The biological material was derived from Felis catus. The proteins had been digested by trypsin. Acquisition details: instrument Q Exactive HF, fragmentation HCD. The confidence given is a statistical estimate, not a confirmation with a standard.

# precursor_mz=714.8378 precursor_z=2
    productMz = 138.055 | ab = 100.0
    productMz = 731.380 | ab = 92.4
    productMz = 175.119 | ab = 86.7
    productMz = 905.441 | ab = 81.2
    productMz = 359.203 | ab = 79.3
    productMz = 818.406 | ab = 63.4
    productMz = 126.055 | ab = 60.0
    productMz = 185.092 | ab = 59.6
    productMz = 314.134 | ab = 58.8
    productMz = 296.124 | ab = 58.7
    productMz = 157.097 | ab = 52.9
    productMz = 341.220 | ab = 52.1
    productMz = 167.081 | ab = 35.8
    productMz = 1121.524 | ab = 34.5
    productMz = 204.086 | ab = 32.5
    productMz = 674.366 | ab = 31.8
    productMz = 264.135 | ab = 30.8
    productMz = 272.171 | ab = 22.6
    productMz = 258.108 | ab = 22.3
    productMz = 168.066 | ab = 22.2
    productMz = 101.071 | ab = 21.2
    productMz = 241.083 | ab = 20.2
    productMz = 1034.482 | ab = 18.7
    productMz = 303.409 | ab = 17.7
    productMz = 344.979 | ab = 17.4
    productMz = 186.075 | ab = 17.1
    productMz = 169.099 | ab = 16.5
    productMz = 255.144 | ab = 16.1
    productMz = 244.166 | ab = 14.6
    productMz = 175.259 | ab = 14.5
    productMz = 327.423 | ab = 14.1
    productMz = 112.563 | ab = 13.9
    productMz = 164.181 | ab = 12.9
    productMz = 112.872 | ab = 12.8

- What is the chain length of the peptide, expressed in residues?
  Number of residues: 14.

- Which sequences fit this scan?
  (-17.03)-QVPSESSGPAFSPR, probability 99%

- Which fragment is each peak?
  y7: 731.380
y1: 175.119
y9: 905.441
y3: 359.203
y8: 818.406
int. PS: 185.092
int. PSE: 314.134
int. PSE-18: 296.124
int. PS-28: 157.097
int. PS-18: 167.081
y11: 1121.524
y6: 674.366
y2: 272.171
Imm-Q: 101.071
y10: 1034.482
y2-17: 255.144